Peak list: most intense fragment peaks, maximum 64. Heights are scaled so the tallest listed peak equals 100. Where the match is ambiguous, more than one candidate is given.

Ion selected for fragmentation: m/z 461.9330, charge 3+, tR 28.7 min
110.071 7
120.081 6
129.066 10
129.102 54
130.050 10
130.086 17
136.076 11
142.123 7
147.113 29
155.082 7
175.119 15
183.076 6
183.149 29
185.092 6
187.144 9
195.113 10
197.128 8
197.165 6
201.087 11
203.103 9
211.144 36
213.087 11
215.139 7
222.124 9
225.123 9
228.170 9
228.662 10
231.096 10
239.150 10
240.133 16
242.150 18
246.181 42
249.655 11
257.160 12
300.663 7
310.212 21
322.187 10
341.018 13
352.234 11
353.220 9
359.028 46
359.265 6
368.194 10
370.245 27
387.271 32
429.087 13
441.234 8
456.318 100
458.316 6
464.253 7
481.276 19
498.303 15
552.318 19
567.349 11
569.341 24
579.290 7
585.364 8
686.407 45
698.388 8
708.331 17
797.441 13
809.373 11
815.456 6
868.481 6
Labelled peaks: 147.113 (y(1) +K), 246.181 (y(2) +V), 359.265 (y(3) +I), 456.318 (y(4) +P), 228.662 (y(4)++), 585.364 (y(5) +E), 686.407 (y(6) +T), 815.456 (y(7) +E), 257.160 (b(2) +KQ), 370.245 (b(3) +L), 498.303 (b(4) +Q), 249.655 (b(4)++), 569.341 (b(5) +A), 698.388 (b(6) +E), 129.102 (y(1)-H2O), 130.086 (y(1)-NH3), 228.170 (y(2)-H2O), 567.349 (y(5)-H2O), 797.441 (y(7)-H2O), 868.481 (y(8)-H2O), 239.150 (b(2)-H2O), 240.133 (b(2)-NH3), 120.081 (b(2)-H2O++), 352.234 (b(3)-H2O), 353.220 (b(3)-NH3), 481.276 (b(4)-NH3), 552.318 (b(5)-NH3), 183.076 (AE-H2O internal), 183.149 (PI-CO internal), 201.087 (AE internal), 203.103 (ET-CO internal), 211.144 (PI internal), 213.087 (ET-H2O internal), 231.096 (ET internal), 242.150 (QL internal), 310.212 (PIV internal), 441.234 (TEPI internal)
Best match: KQLQAETEPIVK
How sure: 99%
Modifications: none | Formula: C61H106N16O20 | Calculated monoisotopic mass: 1382.7769 Da | Intensity explained: 69% | Residues the ladder does not order: K1-Q2

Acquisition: The sample was obtained from Homo sapiens. Spectra were acquired by HCD fragmentation.